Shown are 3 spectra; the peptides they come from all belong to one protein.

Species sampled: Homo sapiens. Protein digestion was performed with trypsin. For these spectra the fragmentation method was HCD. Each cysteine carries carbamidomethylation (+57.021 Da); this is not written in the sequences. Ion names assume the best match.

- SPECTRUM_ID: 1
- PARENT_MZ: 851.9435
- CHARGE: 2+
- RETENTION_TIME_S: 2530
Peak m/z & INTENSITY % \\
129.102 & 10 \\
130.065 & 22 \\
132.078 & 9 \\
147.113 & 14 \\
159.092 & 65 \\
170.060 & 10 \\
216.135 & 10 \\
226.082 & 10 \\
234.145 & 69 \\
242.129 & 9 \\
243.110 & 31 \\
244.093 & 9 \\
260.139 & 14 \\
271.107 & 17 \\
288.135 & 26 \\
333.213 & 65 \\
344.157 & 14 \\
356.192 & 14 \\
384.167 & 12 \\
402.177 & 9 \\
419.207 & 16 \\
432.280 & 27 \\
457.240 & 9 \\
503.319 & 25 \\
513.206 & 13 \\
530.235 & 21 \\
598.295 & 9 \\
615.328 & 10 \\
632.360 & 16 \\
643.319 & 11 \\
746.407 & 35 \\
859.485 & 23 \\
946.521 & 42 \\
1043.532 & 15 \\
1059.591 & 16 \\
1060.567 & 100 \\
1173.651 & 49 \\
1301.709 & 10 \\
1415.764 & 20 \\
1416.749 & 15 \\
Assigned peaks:
m/z 147.113: y1 +K
m/z 234.145: y2 +S
m/z 333.213: y3 +V
m/z 432.280: y4 +V
m/z 503.319: y5 +A
m/z 632.360: y6 +Q[+0.9840]
m/z 746.407: y7 +N
m/z 859.485: y8 +L
m/z 946.521: y9 +S
m/z 1060.567: y10 +N
m/z 1173.651: y11 +L
m/z 1301.709: y12 +Q
m/z 1415.764: y13 +N
m/z 288.135: b2 +WT
m/z 402.177: b3 +N
m/z 530.235: b4 +Q
m/z 643.319: b5 +L
m/z 129.102: y1-H2O
m/z 216.135: y2-H2O
m/z 615.328: y6-NH3
m/z 1043.532: y10-NH3
m/z 384.167: b3-H2O
m/z 513.206: b4-NH3
m/z 260.139: a2
m/z 243.110: int. NQ
m/z 244.093: int. NQ[+0.9840]
m/z 344.157: int. TNQ
m/z 356.192: int. NQL
m/z 457.240: int. TNQL
m/z 159.092: imm(W)
Peptide candidates: {"WTNQLNSLNQ[+0.9840]AVVSK": 0.95, "WTNQLNSLN[+0.9840]QAVVSK": 0.05}
Positional isomers that this scan does not fully resolve.

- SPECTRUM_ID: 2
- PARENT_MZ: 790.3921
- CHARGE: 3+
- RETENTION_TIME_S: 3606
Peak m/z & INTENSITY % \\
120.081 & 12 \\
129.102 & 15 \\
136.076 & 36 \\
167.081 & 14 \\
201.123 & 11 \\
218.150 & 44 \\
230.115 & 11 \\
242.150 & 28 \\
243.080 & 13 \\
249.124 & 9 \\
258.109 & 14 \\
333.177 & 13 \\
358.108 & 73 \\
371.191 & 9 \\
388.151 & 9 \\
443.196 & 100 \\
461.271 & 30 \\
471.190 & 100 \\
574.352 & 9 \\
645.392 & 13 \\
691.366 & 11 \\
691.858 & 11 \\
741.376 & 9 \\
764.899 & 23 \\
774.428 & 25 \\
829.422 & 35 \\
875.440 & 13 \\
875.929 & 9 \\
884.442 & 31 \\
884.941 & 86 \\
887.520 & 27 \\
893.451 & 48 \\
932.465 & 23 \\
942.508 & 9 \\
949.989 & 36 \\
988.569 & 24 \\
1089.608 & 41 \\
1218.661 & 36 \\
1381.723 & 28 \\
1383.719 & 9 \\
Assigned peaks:
m/z 218.150: y2 +AK
m/z 333.177: y3 +D
m/z 461.271: y4 +K
m/z 574.352: y5 +L
m/z 645.392: y6 +A
m/z 774.428: y7 +E
m/z 887.520: y8 +L
m/z 988.569: y9 +T
m/z 1089.608: y10 +T
m/z 1218.661: y11 +E
m/z 1381.723: y12 +Y
m/z 691.366: y12 2+
m/z 764.899: y13 2+ +F
m/z 829.422: y14 2+ +E
m/z 893.451: y15 2+ +Q
m/z 949.989: y16 2+ +L
m/z 243.080: b2 +[-17.0265]-QM
m/z 358.108: b3 +D
m/z 471.190: b4 +L
m/z 129.102: y1-H2O
m/z 201.123: y2-NH3
m/z 884.442: y15-H2O 2+
m/z 884.941: y15-NH3 2+
m/z 443.196: a4
m/z 230.115: int. QE-CO
m/z 242.150: int. LQ
m/z 258.109: int. QE
m/z 371.191: int. LQE
m/z 120.081: imm(F)
m/z 136.076: imm(Y)
Peptide candidates: {"[-17.0265]-QMDLLQEFYETTLEALKDAK": 0.99}

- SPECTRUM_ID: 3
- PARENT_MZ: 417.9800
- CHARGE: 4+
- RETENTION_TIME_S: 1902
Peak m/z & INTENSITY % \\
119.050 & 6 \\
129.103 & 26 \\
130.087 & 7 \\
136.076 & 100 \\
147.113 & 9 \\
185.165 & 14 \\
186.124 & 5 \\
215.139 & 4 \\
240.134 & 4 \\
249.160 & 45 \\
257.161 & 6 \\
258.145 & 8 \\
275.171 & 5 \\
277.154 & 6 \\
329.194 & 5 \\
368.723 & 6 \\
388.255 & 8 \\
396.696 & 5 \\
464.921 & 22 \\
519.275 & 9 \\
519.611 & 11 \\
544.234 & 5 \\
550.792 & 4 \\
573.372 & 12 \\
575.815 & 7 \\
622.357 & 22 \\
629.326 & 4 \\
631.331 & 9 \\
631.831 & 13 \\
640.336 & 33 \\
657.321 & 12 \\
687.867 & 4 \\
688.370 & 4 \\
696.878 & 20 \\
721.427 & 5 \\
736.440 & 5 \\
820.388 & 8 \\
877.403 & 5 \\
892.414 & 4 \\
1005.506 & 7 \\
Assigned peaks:
m/z 147.113: y1 +K
m/z 275.171: y2 +Q
m/z 388.255: y3 +L
m/z 573.372: y5 +GK
m/z 736.440: y6 +Y
m/z 368.723: y6 2+
m/z 575.815: y9 2+ +REE
m/z 640.336: y10 2+ +E
m/z 696.878: y11 2+ +L
m/z 464.921: y11 3+
m/z 277.154: b2 +LY
m/z 129.103: y1-H2O
m/z 130.087: y1-NH3
m/z 257.161: y2-H2O
m/z 258.145: y2-NH3
m/z 631.331: y10-H2O 2+
m/z 687.867: y11-H2O 2+
m/z 688.370: y11-NH3 2+
m/z 249.160: a2
m/z 186.124: int. GK
m/z 544.234: int. EREE
m/z 136.076: imm(Y)
m/z 631.831: y10-H2O 2+ 13C
Peptide candidates: {"LYLEREEYGKLQK": 0.99}

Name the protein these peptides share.
COP9 signalosome complex subunit 2 (COPS2, P61201).

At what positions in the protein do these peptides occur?
QMDLLQEFYETTLEALKDAK (124-143), LYLEREEYGKLQK (158-170), WTNQLNSLNQAVVSK (427-441).

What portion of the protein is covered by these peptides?
11%, that is 48 of 443 residues.